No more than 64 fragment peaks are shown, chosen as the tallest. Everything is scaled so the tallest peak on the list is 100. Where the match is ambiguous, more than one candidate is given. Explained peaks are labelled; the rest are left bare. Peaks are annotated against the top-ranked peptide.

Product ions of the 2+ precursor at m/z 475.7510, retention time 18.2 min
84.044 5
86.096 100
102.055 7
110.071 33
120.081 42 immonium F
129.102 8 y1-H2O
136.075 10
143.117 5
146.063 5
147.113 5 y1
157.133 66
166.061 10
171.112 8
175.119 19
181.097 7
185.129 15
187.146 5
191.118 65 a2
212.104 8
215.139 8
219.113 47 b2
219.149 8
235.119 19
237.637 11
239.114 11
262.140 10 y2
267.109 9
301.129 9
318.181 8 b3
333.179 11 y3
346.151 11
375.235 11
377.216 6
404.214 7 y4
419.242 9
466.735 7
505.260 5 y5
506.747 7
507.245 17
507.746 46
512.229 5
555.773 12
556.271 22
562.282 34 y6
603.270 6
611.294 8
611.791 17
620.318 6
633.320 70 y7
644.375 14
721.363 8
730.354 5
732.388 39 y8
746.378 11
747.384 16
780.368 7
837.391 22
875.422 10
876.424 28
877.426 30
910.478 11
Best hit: AFVAGTAADK
Reliability: 99%
Not ruled out: n/a
Mods: none | Calculated monoisotopic mass: 949.4869 Da

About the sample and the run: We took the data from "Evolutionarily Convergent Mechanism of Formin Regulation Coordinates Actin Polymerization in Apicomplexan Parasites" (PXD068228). Taxonomy: Toxoplasma gondii ME49. The sample: strain: ME49; extract: in-gel tryptic digest. Enzymatic digestion was performed using trypsin. Tandem mass spectra were obtained on Orbitrap Eclipse.